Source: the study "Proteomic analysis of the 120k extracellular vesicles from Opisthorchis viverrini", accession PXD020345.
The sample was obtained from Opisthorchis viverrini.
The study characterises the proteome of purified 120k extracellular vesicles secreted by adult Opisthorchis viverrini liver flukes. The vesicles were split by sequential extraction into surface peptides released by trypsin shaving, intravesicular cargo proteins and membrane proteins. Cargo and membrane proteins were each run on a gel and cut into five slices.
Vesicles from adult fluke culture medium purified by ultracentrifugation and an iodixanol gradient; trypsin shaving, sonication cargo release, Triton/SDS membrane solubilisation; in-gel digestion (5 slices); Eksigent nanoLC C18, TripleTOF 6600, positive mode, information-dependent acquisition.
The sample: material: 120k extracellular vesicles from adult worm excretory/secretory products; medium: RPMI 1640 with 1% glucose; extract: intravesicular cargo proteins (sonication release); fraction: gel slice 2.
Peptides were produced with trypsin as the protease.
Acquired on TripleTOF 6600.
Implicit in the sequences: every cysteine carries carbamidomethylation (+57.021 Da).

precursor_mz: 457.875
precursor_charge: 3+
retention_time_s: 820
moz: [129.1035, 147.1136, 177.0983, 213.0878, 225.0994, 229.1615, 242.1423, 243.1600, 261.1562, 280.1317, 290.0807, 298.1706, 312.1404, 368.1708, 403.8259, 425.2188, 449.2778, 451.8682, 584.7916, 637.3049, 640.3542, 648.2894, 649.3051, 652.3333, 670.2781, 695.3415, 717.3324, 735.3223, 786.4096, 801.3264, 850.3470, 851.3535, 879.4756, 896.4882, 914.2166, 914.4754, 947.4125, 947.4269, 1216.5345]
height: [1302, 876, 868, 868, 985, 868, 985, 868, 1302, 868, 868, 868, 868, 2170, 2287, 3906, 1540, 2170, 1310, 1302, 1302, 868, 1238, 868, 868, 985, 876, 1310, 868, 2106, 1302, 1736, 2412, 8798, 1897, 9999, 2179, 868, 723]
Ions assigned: y1 (147.1136); y5 (648.2894); y6 (735.3223); y6++ (368.1708); y7 (850.3470); y8 (947.4125); b2 (225.0994); b3 (312.1404); b4 (425.2188); b6 (637.3049); y1-H2O (129.1035); y6-H2O (717.3324); y11-H2O (1216.5345); parent-H2O+++ (451.8682)
Sequence: HSSIPDSCGHFK
Probability: 0.99
Formula: C58H86N18O19S
Share of listed intensity explained: 31%
Backbone bonds with an ion: 7 of 11
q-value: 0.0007
Protein match: Tetraspanin family protein (X801_07999, A0A1S8WP74)
Location: 133-144
Taxon: Opisthorchis viverrini
Order taken from the database: H1-S2, C8-F11